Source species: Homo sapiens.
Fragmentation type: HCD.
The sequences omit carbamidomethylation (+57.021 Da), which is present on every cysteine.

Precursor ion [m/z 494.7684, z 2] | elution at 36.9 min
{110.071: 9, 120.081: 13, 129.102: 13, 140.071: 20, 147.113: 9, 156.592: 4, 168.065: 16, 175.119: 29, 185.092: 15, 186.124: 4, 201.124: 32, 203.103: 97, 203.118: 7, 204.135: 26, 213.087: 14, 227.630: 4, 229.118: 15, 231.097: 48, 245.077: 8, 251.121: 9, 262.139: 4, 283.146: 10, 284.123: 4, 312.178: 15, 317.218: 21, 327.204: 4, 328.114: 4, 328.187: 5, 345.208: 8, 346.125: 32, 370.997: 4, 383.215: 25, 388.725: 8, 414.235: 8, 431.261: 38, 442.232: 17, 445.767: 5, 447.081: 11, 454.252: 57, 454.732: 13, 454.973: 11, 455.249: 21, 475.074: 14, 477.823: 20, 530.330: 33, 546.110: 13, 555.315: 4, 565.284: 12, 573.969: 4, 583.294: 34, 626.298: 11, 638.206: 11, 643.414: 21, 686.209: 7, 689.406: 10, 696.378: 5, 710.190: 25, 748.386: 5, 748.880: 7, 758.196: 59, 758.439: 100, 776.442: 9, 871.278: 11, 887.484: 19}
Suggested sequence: TEDLVNLGK
Confidence: high
Monoisotopic mass: 987.5237 Da
Error: -1.4 ppm
Source protein: Histidine ammonia-lyase (HAL, P42357)
Protein positions: 123-131
Organism: Homo sapiens
Measured neutral mass: 987.522 Da
Residues whose order the peaks leave open: none
Ion assignments: y1 (147.11), y2 (204.14), y3 (317.22), y4 (431.26), y5 (530.33), y6 (643.41), y7 (758.44), y8 (887.48), b2 (231.10), b3 (346.13), y1-H2O (129.10), y2-H2O (186.12), y4-NH3 (414.24), b2-H2O (213.09), b3-H2O (328.11), a2 (203.10), internal-DL-CO (201.12), internal-DL (229.12), internal-ED (245.08), internal-LVN (327.20), internal-DLV (328.19), internal-DLVN (442.23)